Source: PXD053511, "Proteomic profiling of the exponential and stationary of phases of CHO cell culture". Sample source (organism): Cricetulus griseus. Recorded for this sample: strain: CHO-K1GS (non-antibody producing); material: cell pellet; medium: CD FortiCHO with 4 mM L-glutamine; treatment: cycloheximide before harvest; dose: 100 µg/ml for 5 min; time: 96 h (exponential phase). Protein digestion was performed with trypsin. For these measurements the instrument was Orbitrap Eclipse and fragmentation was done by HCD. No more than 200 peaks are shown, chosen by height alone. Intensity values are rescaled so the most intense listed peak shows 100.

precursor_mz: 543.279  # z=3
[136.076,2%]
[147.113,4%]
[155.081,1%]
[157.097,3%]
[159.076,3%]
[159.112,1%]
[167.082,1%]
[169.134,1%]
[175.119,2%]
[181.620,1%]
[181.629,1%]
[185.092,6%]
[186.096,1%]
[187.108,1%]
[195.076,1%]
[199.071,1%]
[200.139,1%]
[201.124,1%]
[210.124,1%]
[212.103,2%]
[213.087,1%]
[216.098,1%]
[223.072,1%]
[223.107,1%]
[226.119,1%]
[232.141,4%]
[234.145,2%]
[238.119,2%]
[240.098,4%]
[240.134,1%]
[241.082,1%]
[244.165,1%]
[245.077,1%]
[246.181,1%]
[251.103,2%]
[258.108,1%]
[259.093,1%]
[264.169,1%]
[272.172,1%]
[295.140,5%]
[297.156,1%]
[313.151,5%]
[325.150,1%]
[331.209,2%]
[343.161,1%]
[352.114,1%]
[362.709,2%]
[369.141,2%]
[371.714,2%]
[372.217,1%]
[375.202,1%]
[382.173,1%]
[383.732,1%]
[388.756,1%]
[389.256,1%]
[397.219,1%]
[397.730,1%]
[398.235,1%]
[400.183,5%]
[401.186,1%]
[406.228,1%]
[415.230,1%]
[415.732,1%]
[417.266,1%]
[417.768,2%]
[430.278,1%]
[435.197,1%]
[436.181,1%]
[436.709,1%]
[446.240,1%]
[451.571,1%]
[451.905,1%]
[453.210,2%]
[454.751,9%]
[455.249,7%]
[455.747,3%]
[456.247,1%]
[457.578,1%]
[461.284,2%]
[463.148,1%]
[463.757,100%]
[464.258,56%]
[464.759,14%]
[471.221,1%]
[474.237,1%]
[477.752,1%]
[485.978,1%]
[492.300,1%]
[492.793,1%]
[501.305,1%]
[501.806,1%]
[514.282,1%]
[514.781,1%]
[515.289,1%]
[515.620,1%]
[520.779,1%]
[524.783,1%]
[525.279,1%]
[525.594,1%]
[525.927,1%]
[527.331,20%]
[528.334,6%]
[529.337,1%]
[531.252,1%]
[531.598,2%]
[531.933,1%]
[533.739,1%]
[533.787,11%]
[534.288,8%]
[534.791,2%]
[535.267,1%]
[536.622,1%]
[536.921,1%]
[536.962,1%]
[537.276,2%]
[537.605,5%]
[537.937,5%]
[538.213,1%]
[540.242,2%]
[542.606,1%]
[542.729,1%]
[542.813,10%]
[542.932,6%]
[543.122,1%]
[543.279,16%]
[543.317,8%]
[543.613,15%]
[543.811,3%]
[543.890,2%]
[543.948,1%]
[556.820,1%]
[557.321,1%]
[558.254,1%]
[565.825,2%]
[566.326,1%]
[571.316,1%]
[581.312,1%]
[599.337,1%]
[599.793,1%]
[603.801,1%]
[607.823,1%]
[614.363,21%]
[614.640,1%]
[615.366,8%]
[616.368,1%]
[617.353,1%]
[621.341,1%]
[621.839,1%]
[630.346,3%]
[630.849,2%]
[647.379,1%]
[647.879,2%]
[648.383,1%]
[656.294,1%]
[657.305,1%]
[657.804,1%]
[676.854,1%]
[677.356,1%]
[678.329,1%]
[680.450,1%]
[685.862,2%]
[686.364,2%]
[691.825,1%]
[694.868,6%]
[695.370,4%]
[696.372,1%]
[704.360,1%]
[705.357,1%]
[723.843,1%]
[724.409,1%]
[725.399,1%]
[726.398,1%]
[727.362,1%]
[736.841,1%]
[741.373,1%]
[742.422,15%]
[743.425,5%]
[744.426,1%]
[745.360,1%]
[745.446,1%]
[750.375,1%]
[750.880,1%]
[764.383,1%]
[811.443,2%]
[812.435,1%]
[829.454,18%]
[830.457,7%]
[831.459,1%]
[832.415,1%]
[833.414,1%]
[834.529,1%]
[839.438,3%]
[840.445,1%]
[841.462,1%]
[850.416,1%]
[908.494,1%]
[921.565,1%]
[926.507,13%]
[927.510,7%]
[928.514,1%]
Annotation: y(1) +K = 147.113; y(2) +V = 246.181; y(5) +EEL = 617.353; y(6) +K = 745.446; y(8)++ +QK = 501.305; y(9)++ +E = 565.825; y(10)++ +E = 630.346; y(11)++ +E = 694.868; b(2) +(pyro)-QQ = 240.098; b(3) +E = 369.141; b(11)++ = 691.825; y(5)-H2O = 599.337; y(8)-H2O++ = 492.300; y(8)-NH3++ = 492.793; y(9)-H2O++ = 556.820; y(10)-H2O++ = 621.341; y(11)-H2O++ = 685.862; b(2)-NH3 = 223.072; b(3)-NH3 = 352.114; a(2) = 212.103; parent-H2O+++ = 537.276; parent-NH3+++ = 537.605; parent+++ = 543.279; y(8)++ isotope = 501.806; parent-NH3+++ isotope = 537.937; parent+++ isotope = 543.613; parent+++ 2nd isotope = 543.948; y(9)-H2O++ isotope = 557.321; y(9)++ isotope = 566.326; y(10)-H2O++ isotope = 621.839; y(10)++ isotope = 630.849; y(11)-H2O++ isotope = 686.364; y(11)++ isotope = 695.370
Proposed sequence: (pyro)-QQEEEQKKEELVK, strong, 90%
Modified residues: cyclisation to pyroglutamate on the N-terminus; Chemical formula: C69H114N18O27; Protein match: Targeting protein for Xklp2 isoform X1 (Tpx2, A0A9J7G6C5); Organism: Cricetulus griseus; Neutral mass: 1626.815 Da; Order taken from the database: Q1-Q2, Q6-K7, E9-L11
Probable co-eluting peptide: GTPSQSPVVGR [z=2] - b(2) = 159.076; y(1) = 175.119; y(2) = 232.141; y(3) = 331.209; b(4) = 343.161; y(4) = 430.278; b(5) = 471.221; y(5) = 527.331; b(6) = 558.254; y(6) = 614.363; y(7) = 742.422; y(8) = 829.454; y(9) = 926.507